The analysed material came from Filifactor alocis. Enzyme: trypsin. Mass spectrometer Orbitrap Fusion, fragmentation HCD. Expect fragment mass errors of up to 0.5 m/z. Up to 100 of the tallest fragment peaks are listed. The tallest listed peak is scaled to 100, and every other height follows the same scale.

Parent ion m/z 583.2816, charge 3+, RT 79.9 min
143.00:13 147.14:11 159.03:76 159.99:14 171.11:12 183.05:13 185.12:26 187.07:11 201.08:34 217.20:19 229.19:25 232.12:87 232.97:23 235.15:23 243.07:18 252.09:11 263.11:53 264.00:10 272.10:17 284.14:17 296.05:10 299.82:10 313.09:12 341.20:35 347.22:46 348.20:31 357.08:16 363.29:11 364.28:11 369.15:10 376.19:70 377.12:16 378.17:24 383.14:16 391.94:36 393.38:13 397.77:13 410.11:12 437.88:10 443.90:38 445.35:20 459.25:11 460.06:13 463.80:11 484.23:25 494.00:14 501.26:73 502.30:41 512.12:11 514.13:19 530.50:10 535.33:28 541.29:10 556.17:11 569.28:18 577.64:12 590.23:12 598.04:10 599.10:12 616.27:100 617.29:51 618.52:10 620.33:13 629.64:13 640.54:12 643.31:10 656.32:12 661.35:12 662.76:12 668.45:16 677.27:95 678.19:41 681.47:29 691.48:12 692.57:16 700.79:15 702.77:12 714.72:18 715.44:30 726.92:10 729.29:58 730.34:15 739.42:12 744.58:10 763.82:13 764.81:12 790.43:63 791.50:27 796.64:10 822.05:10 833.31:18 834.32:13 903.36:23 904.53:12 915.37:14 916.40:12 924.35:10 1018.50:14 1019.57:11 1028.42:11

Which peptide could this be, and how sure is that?
* IDYVTSPGWIDGPDGR, probability 0.99

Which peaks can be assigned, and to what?
232.12 is y2, 347.22 is y3, 501.26 is y5, 616.27 is y6, 729.29 is y7, 915.37 is y8, 535.33 is y10++, 229.19 is b2, 391.94 is b3, 833.31 is b8, 661.35 is b6-H2O, 201.08 is a2, 159.03 is imm W, 617.29 is y6 isotope, 730.34 is y7 isotope

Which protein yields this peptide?
Glutaconate CoA-transferase subunit B (gctB, D6GTN2), residues 162 to 177.

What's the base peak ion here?
Peak at m/z 616.27, assigned y6: the last 6 residues (DGPDGR), charge 1+.

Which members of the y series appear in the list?
y2, y3, y5, y6, y7, y8 and y10.